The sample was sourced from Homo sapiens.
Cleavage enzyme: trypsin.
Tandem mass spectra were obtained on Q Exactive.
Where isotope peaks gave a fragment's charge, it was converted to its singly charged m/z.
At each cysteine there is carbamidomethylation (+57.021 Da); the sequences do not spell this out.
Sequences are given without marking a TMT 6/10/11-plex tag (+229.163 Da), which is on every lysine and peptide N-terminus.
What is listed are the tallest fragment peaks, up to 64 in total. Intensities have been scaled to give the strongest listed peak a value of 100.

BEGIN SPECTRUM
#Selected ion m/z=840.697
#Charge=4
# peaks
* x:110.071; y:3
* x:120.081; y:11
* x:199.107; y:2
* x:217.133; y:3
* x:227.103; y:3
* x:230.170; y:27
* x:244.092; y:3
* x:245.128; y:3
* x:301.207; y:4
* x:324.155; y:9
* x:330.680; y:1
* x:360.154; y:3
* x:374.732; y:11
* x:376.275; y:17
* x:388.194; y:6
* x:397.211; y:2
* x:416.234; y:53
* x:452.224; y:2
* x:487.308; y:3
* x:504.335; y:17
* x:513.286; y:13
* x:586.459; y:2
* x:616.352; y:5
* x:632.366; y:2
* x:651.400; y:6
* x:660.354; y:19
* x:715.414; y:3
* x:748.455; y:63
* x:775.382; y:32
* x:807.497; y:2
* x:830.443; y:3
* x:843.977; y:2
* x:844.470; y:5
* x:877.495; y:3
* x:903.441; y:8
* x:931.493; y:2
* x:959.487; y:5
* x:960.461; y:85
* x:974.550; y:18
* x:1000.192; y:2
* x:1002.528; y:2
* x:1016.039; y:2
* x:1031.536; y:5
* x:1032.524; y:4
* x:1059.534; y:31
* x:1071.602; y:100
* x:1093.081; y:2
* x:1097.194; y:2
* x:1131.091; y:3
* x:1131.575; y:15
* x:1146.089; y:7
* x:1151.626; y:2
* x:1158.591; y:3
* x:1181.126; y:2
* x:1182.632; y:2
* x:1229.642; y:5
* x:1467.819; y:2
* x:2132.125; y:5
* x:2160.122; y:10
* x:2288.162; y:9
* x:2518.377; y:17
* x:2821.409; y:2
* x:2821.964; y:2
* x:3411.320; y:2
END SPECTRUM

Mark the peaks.
y1 = 376.275, y2 = 504.335, y3 = 651.400, y4 = 748.455, y4++ = 374.732, y5 = 877.495, y6 = 974.550, y7 = 1071.602, y10++ = 843.977, b1 = 301.207, b2 = 416.234, b3 = 513.286, b4 = 660.354, b5 = 775.382, b6 = 903.441, b7 = 960.461, b8 = 1059.534, b9 = 1158.591, b10 = 1229.642, b15++ = 1016.039, b16 = 2160.122, y2-NH3 = 487.308, y8-H2O = 1182.632, y15-NH3++ = 1093.081, a8 = 1031.536, a16 = 2132.125, int EP-CO = 199.107, int PF-CO = 217.133, int EP = 227.103, int DQ = 244.092, int PF = 245.128, int EPP = 324.155, int DPF = 360.154, int KEE = 616.352, int EVKE = 715.414, imm. F = 120.081, whole tag = 230.170

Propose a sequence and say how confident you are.
ADPFDQGVVATDEVKEEPPEPFQK - near certain

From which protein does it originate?
Zinc finger protein 618 (ZNF618, Q5T7W0), residues 225 to 248.